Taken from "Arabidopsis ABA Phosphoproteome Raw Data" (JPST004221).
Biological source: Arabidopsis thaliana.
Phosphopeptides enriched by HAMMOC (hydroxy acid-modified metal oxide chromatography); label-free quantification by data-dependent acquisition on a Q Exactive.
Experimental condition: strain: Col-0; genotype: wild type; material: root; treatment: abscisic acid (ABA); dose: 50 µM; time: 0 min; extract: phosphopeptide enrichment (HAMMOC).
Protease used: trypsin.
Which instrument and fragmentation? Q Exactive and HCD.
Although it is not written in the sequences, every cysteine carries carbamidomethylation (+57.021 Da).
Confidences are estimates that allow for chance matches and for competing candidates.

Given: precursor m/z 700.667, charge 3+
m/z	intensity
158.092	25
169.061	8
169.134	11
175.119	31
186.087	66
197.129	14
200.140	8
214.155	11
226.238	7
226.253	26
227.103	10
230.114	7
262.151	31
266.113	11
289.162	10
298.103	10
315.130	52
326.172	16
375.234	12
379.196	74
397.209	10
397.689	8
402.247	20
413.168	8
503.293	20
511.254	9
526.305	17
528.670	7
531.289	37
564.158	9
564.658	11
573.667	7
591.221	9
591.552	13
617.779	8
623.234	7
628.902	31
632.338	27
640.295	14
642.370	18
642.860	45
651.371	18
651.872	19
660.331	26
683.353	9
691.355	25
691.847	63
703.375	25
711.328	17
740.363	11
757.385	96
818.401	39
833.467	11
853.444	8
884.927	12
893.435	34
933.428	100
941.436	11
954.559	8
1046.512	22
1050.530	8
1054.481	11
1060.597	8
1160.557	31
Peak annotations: [(175.119, "y1"), (262.151, "y2"), (375.234, "y3"), (503.293, "y4"), (632.338, "y5"), (703.375, "y6"), (818.401, "y7"), (933.428, "y8"), (1046.512, "y9"), (1160.557, "y10"), (893.435, "y16²⁺"), (186.087, "b2"), (315.130, "b3"), (511.254, "b5"), (640.295, "b6"), (711.328, "b7"), (1054.481, "b10"), (884.927, "y16-NH3²⁺"), (169.061, "b2-NH3"), (298.103, "b3-NH3"), (158.092, "a2"), (169.134, "int PV-CO"), (197.129, "int PV"), (227.103, "int EP"), (230.114, "int TQ"), (326.172, "int EPV"), (397.209, "int AEPV")]
Candidate: NAEPVEATQNLDDAEQISR (99%)
Explained intensity: 48%
Bonds covered: 15 of 18
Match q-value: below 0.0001
Order not shown by the fragments: N1-A2, P4-V5, T8-Q9